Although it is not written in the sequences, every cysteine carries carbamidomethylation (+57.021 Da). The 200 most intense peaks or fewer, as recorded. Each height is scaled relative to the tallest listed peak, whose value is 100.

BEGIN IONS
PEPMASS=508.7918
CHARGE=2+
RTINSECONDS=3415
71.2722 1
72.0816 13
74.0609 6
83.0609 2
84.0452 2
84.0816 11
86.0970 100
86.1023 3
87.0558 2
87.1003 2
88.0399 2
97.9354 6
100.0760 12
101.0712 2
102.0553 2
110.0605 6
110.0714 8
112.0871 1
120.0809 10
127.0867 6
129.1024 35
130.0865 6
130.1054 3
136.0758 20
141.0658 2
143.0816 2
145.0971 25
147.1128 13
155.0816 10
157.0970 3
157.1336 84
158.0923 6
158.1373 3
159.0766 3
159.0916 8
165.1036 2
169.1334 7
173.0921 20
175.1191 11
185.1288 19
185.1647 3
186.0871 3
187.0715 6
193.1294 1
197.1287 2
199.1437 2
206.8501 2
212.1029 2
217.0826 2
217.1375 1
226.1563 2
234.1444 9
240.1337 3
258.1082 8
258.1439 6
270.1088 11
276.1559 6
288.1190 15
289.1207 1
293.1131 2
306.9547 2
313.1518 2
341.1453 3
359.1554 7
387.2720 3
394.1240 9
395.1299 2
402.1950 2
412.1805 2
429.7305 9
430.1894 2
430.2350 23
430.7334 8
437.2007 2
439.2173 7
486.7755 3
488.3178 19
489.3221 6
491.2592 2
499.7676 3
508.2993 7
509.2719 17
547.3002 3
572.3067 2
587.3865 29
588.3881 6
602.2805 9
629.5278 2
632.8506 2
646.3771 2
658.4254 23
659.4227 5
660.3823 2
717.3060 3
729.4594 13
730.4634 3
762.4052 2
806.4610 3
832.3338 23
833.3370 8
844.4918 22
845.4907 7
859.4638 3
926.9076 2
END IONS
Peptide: ATDAAVTVLR
Conf.: near certain, 99%
Monoisotopic mass: 1015.5662 Da | Error: +2.8 ppm | Explained intensity: 45% | Bonds covered: 7 of 9 | From protein: T-complex protein 1 subunit theta (NEMVEDRAFT_v1g244189, A7SBU6) | Position in protein: 510-519 | Protein's organism: Nematostella vectensis | Cleavage: one end was not made by the enzyme | Order not shown by the fragments: A1-T2, V8-L9
Fragment ions:
* 86.0970 = imm. L/I
* 587.3865 = y(5)
* 145.0971 = a(2)
* 658.4254 = y(6)
* 844.4918 = y(8)
* 173.0921 = b(2)
* 488.3178 = y(4)
* 288.1190 = b(3)
* 729.4594 = y(7)
* 72.0816 = imm. V
* 175.1191 = y(1)
* 270.1088 = b(3)-H2O
* 155.0816 = b(2)-H2O
* 258.1082 = internal DAA
* 845.4907 = y(8) 13C
* 359.1554 = b(4)
* 489.3221 = y(4) 13C
* 588.3881 = y(5) 13C
* 74.0609 = imm. T
* 187.0715 = internal DA
* 158.0923 = y(1)-NH3
* 659.4227 = y(6) 13C
* 341.1453 = b(4)-H2O
* 730.4634 = y(7) 13C
* 387.2720 = y(3)
* 159.0766 = internal DA-CO
* 412.1805 = b(5)-H2O
* 217.0826 = internal TD
* 88.0399 = imm. D
* 143.0816 = internal AA
* 87.1003 = imm. L/I 13C
* 430.1894 = b(5)
* 402.1950 = a(5)
* 112.0871 = imm. R-NH3
* 289.1207 = b(3) 13C

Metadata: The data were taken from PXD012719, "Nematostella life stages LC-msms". The sample was obtained from Nematostella vectensis. The digest was prepared with trypsin. Fragmentation by HCD; spectra measured on Q Exactive.